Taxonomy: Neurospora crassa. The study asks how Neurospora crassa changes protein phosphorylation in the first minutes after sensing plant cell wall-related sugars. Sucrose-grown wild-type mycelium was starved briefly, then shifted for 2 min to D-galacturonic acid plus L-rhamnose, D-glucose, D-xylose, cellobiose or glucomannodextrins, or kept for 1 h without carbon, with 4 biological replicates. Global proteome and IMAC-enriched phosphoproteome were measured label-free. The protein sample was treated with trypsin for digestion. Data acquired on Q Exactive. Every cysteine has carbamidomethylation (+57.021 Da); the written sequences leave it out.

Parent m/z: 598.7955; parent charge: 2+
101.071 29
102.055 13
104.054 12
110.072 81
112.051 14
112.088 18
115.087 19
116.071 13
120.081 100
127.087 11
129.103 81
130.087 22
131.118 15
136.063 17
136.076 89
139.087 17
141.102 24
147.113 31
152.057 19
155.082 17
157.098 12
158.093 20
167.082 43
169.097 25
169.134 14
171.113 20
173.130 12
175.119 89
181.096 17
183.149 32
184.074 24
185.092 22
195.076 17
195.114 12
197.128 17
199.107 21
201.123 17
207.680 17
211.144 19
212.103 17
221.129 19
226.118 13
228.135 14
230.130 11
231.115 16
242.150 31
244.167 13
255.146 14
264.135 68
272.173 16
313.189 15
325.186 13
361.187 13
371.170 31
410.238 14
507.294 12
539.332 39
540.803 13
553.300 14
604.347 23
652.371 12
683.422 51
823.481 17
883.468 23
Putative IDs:
  QFS[+79.9663]APLQAVR [0.90]
Modified residues: phosphorylation on S3; Formula: C50H82N15O17P; Monoisotopic mass: 1195.5751 Da; Precursor mass error: +1.1 ppm; Intensity explained: 20%; Bond coverage: 2 of 9; Protein: Uncharacterized protein (NCU06759, V5INF7); Observed mass: 1195.576 Da
What each peak is: 120.081 immonium F, 175.119 y1, 683.422 y6, 101.071 a1, 158.093 y1-NH3, 112.088 immonium R-NH3, 823.481 y8-H3PO4